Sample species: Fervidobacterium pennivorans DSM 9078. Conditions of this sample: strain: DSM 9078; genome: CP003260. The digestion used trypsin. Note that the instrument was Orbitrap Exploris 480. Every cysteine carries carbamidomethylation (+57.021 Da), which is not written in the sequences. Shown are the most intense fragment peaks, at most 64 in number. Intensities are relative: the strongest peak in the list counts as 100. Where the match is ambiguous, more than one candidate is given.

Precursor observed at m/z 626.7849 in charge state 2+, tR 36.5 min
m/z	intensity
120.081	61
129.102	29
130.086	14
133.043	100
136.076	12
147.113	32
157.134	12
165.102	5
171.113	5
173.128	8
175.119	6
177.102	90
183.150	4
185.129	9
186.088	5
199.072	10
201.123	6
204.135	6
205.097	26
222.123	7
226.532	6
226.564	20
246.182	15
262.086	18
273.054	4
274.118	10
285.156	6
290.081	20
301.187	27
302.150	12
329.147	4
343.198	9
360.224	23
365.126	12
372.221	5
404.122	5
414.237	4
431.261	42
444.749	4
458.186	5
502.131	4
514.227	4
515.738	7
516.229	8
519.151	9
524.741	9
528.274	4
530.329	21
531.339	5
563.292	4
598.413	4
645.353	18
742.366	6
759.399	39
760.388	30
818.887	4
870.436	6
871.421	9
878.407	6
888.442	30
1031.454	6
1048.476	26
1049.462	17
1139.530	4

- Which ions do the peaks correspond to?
  147.113 (y(1)), 246.182 (y(2)), 360.224 (y(3)), 431.261 (y(4)), 530.329 (y(5)), 645.353 (y(6)), 759.399 (y(7)), 888.442 (y(8)), 1048.476 (y(9)), 524.741 (y(9)++), 205.097 (b(2)), 365.126 (b(3)), 129.102 (y(1)-H2O), 130.086 (y(1)-NH3), 343.198 (y(3)-NH3), 414.237 (y(4)-NH3), 742.366 (y(7)-NH3), 870.436 (y(8)-H2O), 871.421 (y(8)-NH3), 1031.454 (y(9)-NH3), 515.738 (y(9)-H2O++), 516.229 (y(9)-NH3++), 177.102 (a(2)), 171.113 (internal VA), 186.088 (internal AN), 262.086 (internal CE-CO), 285.156 (internal VAN), 290.081 (internal CE), 329.147 (internal NDV), 404.122 (internal CEN), 458.186 (internal ENDV), 519.151 (internal CEND), 120.081 (Imm-F), 133.043 (Imm-C(cam))

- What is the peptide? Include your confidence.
  GFCENDVANVK
Confidence in the match: 0.99
Next best: nothing close

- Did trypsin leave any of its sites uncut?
  It has none.